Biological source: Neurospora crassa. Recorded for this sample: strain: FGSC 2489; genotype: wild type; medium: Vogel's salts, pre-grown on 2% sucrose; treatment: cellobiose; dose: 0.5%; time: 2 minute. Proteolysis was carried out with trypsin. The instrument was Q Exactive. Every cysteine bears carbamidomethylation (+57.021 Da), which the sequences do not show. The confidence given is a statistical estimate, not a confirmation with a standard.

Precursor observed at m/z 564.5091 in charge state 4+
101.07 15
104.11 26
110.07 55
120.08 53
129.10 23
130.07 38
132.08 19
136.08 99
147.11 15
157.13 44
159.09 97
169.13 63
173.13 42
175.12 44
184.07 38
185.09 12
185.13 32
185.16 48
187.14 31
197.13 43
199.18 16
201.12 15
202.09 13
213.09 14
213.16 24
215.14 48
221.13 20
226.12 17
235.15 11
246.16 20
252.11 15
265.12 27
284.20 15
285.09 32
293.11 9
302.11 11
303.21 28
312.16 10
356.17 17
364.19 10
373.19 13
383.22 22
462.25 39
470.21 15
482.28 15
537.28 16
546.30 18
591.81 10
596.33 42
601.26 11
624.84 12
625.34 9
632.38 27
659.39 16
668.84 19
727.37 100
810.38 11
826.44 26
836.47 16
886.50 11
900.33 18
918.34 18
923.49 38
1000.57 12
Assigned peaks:
- y1, 175.12
- y2, 246.16
- y3, 383.22
- y4, 482.28
- y5, 596.33
- y6, 727.37
- y6 2+, 364.19
- y7, 826.44
- y8, 923.49
- y8 2+, 462.25
- b3, 356.17
- b4, 470.21
- b5, 601.26
- b8, 918.34
- b8-H2O, 900.33
- int. DPV, 312.16
- H immonium, 110.07
- F immonium, 120.08
- W immonium, 159.09
Shortlist:
1. AFHNMDDSLWDPVMNVHAR (almost certain, 99%)
Modifications: none
Formula: C98H143N29O29S2
Precursor error: +1.1 ppm
Bonds covered: 12 of 18
Organism: Neurospora crassa
Order not fixed by the main ion series: A1-H3, D6-S8, L9-D11